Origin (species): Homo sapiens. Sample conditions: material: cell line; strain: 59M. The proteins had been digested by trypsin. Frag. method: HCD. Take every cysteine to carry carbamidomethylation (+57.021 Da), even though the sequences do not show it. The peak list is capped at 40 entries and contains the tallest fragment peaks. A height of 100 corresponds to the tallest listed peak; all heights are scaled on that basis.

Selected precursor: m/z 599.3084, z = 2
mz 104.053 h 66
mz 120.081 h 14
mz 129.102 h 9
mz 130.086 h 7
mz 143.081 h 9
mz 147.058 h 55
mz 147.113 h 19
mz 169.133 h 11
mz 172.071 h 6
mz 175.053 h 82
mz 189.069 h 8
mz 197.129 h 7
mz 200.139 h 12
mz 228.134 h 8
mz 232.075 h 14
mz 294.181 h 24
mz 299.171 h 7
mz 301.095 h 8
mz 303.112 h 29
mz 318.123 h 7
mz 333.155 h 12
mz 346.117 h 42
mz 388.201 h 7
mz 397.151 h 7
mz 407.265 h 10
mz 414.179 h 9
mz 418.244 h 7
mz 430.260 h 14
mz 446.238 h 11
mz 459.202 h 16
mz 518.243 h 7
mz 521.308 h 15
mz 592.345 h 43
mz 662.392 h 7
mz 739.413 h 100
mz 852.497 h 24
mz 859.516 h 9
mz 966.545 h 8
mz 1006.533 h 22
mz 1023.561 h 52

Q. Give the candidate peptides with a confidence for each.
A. (+43.01)-MGNIFANLFK (0.99)

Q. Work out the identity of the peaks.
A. M immonium 104.053 | F immonium 120.081 | y1-H2O 129.102 | y1-NH3 130.086 | a1 147.058 | y1 147.113 | int GN 172.071 | b1 175.053 | int NI-CO 200.139 | int NI 228.134 | b2 232.075 | y2 294.181 | int ANL 299.171 | a3 318.123 | int FAN 333.155 | b3 346.117 | y3 407.265 | y7-NH3^2 418.244 | int NIFA 446.238 | b4 459.202 | y4 521.308 | y5 592.345 | y6 739.413 | y7 852.497 | y8 966.545 | y9-NH3 1006.533 | y9 1023.561

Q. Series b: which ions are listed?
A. b1, b2, b3 and b4.

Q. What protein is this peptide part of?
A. ADP-ribosylation factor 1 (ARF1, P84077), residues 1 to 10.

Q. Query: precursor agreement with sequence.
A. Taking 599.3079 as the calculated m/z, the error equals +0.9 ppm.